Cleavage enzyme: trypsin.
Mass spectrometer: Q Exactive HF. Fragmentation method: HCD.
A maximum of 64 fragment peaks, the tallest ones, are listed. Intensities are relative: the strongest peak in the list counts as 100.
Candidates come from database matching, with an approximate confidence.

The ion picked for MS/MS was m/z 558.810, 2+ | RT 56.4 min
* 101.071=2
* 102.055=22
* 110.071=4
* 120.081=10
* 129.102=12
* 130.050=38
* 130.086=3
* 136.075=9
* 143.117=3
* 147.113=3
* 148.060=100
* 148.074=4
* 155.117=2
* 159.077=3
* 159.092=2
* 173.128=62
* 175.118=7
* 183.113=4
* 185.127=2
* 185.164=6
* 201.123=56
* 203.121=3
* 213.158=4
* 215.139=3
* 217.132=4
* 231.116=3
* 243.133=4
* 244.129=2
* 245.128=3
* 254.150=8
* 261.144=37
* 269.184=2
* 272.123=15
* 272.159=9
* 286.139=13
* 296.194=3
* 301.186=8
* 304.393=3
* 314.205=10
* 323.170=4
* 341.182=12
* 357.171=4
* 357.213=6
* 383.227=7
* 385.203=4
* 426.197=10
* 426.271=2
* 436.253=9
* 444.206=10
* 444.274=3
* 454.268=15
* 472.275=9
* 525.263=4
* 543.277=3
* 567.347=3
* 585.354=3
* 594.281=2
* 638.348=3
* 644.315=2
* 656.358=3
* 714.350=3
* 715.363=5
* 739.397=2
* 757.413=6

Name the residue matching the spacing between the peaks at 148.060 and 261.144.
The gap comes to 113.084. The residue that fits is leucine or isoleucine (L/I), residue mass 113.084.

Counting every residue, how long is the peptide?
11 residues.

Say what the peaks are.
y1 +E 148.060
y2 +L 261.144
b2 +SL 201.123
b3 +L 314.205
b5 +SA 472.275
b6 +L 585.354
b8 +GD 757.413
y1-H2O 130.050
y2-H2O 243.133
b2-H2O 183.113
b3-H2O 296.194
b4-H2O 383.227
b5-H2O 454.268
b6-H2O 567.347
b8-H2O 739.397
a2 173.128
SA internal 159.077
AL internal 185.127
VL-CO internal 185.164
VL internal 213.158
LSA-H2O internal 254.150
GDV internal 272.123
LSA internal 272.159
LGD internal 286.139
E immonium 102.055

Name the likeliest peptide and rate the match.
- SLLSALGDVLE (prob. 99%)

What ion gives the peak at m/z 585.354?
The ion b6 gives the peak at m/z 585.354; it corresponds to the first 6 residues (SLLSAL), charge 1+.

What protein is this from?
RAP domain-containing protein (PCOR1329_LOCUS62864, A0ABN9W0C8, Prorocentrum cordatum), residues 751 to 761.

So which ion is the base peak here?
The signal at m/z 148.060 is annotated y1: the last residue (E), charge 1+.

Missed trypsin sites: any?
No site was missed.